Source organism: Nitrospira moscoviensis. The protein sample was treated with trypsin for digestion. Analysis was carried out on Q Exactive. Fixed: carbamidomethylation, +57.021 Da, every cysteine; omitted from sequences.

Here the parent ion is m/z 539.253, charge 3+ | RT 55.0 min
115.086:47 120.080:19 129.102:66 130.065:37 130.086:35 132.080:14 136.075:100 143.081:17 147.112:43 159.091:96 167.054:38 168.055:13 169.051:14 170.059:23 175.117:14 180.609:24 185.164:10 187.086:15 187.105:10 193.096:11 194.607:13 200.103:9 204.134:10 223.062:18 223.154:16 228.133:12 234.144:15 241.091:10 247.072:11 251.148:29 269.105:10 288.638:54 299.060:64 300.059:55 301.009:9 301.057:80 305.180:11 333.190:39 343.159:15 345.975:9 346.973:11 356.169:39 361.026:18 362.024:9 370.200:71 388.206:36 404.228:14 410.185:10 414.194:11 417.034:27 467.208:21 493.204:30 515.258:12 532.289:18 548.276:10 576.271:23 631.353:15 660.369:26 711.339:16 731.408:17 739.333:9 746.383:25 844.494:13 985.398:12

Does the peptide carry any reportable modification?
The answer is no.

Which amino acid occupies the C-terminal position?
K, that is, lysine.

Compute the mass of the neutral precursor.
1614.737 Da, which is the difference m/z − 1.00728 multiplied by 3.

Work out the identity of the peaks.
y1 +K 147.112; y2 +W 333.190; y3 +A 404.228; y4 +Q 532.289; y5 +V 631.353; y6 +D 746.383; y10(3+) 410.185; b2 +HI 251.148; b3 +H 388.206; b3(2+) 194.607; b5 +MG 576.271; b5(2+) 288.638; b6 +Y 739.333; b8 +MD 985.398; b8(2+) 493.204; y1-18 129.102; y1-17 130.086; y4-17 515.258; b3-18 370.200; a2 223.154; a5 548.276; a6 711.339; internal QA 200.103; internal VQ 228.133; internal MD 247.072; internal HM 269.105; internal DVQ 343.159; internal DVQA 414.194; Y immonium 136.075; W immonium 159.091

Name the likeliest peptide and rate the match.
HIHMGYMDVQAWK [0.99]